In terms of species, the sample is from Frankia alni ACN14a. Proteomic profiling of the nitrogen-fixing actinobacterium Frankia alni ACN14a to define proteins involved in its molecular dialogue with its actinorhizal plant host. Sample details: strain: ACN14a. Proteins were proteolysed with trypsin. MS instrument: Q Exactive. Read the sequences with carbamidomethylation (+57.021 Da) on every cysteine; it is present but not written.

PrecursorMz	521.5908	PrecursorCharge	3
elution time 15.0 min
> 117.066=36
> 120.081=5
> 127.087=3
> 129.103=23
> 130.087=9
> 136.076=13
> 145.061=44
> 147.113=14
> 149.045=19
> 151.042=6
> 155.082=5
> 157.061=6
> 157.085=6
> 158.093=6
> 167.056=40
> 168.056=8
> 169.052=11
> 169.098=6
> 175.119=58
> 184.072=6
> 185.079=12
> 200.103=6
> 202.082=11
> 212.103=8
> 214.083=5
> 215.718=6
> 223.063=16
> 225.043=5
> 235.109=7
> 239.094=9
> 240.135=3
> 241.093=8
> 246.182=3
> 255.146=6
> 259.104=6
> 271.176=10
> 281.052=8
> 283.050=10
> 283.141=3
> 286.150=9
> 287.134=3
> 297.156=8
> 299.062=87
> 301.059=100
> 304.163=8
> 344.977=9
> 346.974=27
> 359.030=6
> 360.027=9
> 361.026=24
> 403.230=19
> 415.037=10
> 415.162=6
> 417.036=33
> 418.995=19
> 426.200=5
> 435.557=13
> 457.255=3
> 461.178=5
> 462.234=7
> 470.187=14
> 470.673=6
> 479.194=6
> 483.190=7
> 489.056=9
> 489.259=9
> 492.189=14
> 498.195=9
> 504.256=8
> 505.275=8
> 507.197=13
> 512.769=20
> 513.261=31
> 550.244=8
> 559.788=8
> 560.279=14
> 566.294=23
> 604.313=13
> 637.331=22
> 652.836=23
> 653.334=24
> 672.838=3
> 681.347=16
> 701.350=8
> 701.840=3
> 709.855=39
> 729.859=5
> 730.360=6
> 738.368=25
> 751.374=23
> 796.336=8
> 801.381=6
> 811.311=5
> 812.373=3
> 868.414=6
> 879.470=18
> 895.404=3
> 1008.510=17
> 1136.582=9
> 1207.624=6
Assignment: SGGGPAQEKNAYVER
Assignment confidence: 99%
Molecular formula: C65H103N21O24; Precursor mass error: +1.3 ppm; Cleavages seen: 14 of 14; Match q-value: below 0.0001; From protein: Small ribosomal subunit protein uS5 (rpsE, Q0RRQ4); Position in protein: 23-37
Ion assignments: 175.12 y1 | 304.16 y2 | 403.23 y3 | 566.29 y4 | 637.33 y5 | 751.37 y6 | 879.47 y7 | 1008.51 y8 | 1136.58 y9 | 604.31 y10^2 | 652.84 y11^2 | 681.35 y12^2 | 709.86 y13^2 | 738.37 y14^2 | 145.06 b2 | 202.08 b3 | 259.10 b4 | 158.09 y1-NH3 | 286.15 y2-H2O | 287.13 y2-NH3 | 559.79 y9-H2O^2 | 560.28 y9-NH3^2 | 672.84 y12-NH3^2 | 701.35 y13-NH3^2 | 729.86 y14-NH3^2 | 184.07 b3-H2O | 241.09 b4-H2O | 117.07 a2 | 212.10 internal-GGP | 283.14 internal-GGPA | 297.16 internal-PAQ | 426.20 internal-PAQE | 136.08 immonium Y | 653.33 y11^2 13C | 730.36 y14-NH3^2 13C